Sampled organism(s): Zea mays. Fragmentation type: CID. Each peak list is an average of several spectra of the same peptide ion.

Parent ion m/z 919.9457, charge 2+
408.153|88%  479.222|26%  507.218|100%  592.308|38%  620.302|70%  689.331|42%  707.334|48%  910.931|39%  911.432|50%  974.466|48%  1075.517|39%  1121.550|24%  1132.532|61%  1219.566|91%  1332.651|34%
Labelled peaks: 689.33 = y6; 974.47 = y9 +GDI; 1075.52 = y10 +T; 1132.53 = y11 +G; 1219.57 = y12 +S; 1332.65 = y13 +I; 408.15 = b3 +FME; 507.22 = b4 +V; 620.30 = b5 +I; 707.33 = b6 +S; 479.22 = y9-NH3^2; 592.31 = a5; 910.93 = parent-H2O^2; 911.43 = parent-NH3^2
Peptide: FMEVISGTGDINADIEK 0.90
Residues whose order the peaks leave open: F1-E3, G9-I11, N12-K17